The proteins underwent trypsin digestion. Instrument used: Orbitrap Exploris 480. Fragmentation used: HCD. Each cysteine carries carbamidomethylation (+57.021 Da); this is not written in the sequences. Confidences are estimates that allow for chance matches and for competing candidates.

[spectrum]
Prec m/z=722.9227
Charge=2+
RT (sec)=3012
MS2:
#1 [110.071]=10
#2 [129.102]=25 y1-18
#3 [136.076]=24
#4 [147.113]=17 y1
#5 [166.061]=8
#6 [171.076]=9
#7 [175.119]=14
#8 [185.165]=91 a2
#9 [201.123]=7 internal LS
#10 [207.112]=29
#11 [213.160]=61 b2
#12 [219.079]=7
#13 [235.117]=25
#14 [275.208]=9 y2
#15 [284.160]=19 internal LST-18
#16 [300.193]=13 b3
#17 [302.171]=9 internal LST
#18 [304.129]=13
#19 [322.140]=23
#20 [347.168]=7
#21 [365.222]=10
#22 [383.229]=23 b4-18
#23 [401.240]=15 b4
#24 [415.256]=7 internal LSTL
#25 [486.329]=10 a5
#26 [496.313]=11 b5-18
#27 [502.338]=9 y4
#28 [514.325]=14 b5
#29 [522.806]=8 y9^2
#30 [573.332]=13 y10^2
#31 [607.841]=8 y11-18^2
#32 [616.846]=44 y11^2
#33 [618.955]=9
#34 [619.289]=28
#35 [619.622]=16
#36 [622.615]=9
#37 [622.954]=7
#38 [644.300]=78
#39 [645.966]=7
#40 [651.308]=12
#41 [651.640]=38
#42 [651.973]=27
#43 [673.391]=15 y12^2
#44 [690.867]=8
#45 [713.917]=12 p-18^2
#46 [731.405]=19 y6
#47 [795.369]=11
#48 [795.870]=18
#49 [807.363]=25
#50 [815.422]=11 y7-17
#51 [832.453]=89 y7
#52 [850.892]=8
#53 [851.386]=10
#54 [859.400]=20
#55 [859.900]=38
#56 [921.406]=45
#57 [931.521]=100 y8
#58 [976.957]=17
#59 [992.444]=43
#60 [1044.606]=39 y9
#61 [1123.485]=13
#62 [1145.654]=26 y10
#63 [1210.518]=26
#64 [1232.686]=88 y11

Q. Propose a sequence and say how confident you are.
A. VLSTLVTNDNLKK - almost certain
Likely interfering peptide: AYSMANYPAEGDR, 2+, precursor 722.81. Ions: 175.119 = y1, 322.140 = b3, 347.168 = y3, 644.300 = y6, 807.363 = y7, 921.406 = y8, 992.444 = y9, 1123.485 = y10, 1210.518 = y11